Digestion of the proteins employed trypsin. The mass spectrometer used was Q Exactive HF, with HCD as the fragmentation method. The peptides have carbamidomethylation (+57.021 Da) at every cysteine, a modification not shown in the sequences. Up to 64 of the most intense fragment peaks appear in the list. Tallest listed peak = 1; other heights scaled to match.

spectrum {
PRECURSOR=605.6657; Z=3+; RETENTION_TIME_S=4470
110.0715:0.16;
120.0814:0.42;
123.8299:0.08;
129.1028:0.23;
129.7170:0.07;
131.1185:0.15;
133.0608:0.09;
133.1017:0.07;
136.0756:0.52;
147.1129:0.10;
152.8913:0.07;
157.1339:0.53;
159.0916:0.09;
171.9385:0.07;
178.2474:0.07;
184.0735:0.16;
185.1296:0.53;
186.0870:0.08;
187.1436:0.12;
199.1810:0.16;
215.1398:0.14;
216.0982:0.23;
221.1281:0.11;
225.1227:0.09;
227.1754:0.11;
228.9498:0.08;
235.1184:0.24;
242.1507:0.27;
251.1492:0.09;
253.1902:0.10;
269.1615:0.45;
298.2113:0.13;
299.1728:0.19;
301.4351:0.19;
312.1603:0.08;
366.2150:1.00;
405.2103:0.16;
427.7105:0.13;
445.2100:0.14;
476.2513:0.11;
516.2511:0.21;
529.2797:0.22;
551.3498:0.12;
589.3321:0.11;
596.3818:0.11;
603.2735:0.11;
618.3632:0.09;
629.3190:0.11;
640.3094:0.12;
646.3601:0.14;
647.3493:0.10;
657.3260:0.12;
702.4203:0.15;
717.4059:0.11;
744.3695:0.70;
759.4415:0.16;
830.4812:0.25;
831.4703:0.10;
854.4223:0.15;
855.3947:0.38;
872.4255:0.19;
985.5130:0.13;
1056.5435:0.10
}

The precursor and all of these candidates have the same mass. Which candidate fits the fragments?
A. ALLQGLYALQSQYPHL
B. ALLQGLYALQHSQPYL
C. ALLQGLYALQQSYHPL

A
Matched fragment ions of the b and y series: 13 for A, 9 for B and 11 for C.

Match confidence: 99%
Marked peaks: 366.22 -> y3, 744.37 -> y6, 157.13 -> a2, 185.13 -> b2, 136.08 -> immonium Y, 269.16 -> y2, 855.39 -> y7-NH3, 242.15 -> LQ internal, 830.48 -> b8, 235.12 -> PH internal, 216.10 -> QS internal, 529.28 -> y4, 299.17 -> LQG internal, 872.43 -> y7, 110.07 -> immonium H, 759.44 -> b7, 199.18 -> LL-CO internal, 854.42 -> y7-H2O, 427.71 -> y7-H2O 2+, 985.51 -> y8, 298.21 -> b3, 657.33 -> y5, 640.31 -> y5-NH3, 476.25 -> YALQ internal, 227.18 -> LL internal, 596.38 -> b6, 1056.54 -> y9, 251.15 -> y2-H2O, 186.09 -> QG internal